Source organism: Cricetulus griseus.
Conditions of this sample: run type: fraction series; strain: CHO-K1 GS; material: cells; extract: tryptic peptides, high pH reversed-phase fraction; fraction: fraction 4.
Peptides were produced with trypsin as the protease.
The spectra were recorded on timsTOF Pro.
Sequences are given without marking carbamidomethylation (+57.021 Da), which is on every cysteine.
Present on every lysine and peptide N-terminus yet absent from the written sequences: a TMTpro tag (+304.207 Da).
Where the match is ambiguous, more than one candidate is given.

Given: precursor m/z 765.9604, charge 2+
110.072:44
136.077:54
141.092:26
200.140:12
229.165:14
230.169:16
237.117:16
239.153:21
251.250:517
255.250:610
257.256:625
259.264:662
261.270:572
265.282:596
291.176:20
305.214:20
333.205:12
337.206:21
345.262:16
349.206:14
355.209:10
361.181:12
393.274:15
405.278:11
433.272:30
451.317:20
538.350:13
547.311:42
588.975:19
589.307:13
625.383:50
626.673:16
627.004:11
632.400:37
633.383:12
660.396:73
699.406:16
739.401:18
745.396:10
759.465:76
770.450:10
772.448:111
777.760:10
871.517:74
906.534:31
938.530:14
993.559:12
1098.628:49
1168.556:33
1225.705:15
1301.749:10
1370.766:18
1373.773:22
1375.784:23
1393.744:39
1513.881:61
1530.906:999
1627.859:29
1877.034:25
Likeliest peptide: QNIVFSSK
P(correct): 0.90
Also possible: none close
PTMs: only the fixed ones
Formula: C57[13C]14H117N13[15N]4O19
Precursor error: -0.0 ppm
Intensity explained: 27%
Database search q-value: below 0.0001
Protein match: Leucine-rich PPR motif-containing protein, mitochondrial (Lrpprc, G3GV47)
Protein's organism: Cricetulus griseus
Observed mass: 1529.906 Da
Assigned peaks:
1530.906	parent
772.448	y4
759.465	b4
871.517	y5
660.396	b3
625.383	y3
547.311	b2
632.400	a3
906.534	b5
433.272	b1
451.317	y1
305.214	intact tag
538.350	y2
993.559	b6
405.278	a1